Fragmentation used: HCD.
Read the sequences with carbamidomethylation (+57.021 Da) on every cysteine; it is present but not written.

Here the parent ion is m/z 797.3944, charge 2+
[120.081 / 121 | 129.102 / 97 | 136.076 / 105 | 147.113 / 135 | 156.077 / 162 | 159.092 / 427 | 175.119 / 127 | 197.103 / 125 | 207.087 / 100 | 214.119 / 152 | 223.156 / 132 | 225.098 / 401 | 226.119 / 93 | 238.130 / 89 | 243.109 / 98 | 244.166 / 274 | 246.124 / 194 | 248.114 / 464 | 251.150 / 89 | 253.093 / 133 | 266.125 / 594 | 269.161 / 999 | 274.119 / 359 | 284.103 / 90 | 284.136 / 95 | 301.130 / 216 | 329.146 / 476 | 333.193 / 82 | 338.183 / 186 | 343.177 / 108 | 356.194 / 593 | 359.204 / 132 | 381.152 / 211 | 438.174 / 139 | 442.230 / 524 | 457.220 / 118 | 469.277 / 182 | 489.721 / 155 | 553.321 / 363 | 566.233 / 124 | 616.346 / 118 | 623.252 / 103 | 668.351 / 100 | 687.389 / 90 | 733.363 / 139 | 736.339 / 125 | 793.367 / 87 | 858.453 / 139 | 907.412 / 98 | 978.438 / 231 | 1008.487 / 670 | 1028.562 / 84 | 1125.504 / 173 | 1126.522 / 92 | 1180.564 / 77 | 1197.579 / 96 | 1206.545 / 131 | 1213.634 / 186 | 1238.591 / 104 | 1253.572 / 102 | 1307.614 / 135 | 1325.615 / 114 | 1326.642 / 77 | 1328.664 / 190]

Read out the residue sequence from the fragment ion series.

For precursor m/z 797.3944 and charge 2+: neutral mass 1592.774 Da.

y fragments, read from the C-terminus, starting with one water and one proton (19.018):
y2 269.161: +250.143 = a gap that may be H + L/I (this step gives no order)
y3 356.194: +87.033 = S
y4 469.277: +113.083 = L/I
y5 616.346: +147.069 = F
y6 687.389: +71.043 = A
y8 858.453: +171.064 = a gap that may be G + N (this step gives no order)
y10 1028.562: +170.109 = a gap that may be A + V, or G + L/I (this step gives no order)
y12 1213.634: +185.072 = a gap that may be A + N, or G + Q (this step gives no order)
y13 1328.664: +115.030 = a gap consistent with D
The last y ion falls 265.12 short of MH+, which corresponds to a gap that may be H + Q (this step gives no order)

b ions read from the N-terminal end; the starting point is a proton (1.007):
b ion 266.125: +265.118 = a gap that may be H + Q (this step gives no order)
b ion 381.152: +115.027 = a gap consistent with D
b ion 438.174: +57.022 = G
b ion 566.233: +128.059 = Q
b ion 623.252: +57.019 = G
b ion 736.339: +113.087 = L/I
b ion 793.367: +57.028 = G
b ion 907.412: +114.045 = N
b ion 978.438: +71.026 = A
b ion 1125.504: +147.066 = F
b ion 1238.591: +113.087 = L/I
b ion 1325.615: +87.024 = S
Whole peptide (MH+, less water) minus the last b ion: 250.16 = a gap that may be H + L/I (this step gives no order)

Sequence with mass gaps: [265.118 Da][115.027 Da]GQGLGNAFLS[250.143 Da]. L is written for L/I.

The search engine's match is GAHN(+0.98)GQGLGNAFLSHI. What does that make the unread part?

Gap 265.118 -> GAH (265.117)
Gap 115.027 -> N(+0.98) (115.027)
Gap 250.143 -> HI (250.143)
Peptide mass: 1592.770 Da (calculated).

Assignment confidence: firm, 99%
Marked peaks:
  120.081 imm. F
  197.103 int(SH-CO)
  207.087 int(SH-H2O)
  225.098 int(SH)
  238.130 a3
  243.109 int(GQG)
  248.114 b3-H2O
  251.150 y2-H2O
  253.093 int(HN(+0.98))
  266.125 b3
  269.161 y2
  338.183 y3-H2O
  356.194 y3
  381.152 b4
  438.174 b5
  469.277 y4
  489.721 b11(2+)
  566.233 b6
  616.346 y5
  623.252 b7
  687.389 y6
  733.363 y14(2+)
  736.339 b8
  793.367 b9
  858.453 y8
  907.412 b10
  978.438 b11
  1028.562 y10
  1125.504 b12
  1213.634 y12
  1238.591 b13
  1307.614 b14-H2O
  1325.615 b14
  1328.664 y13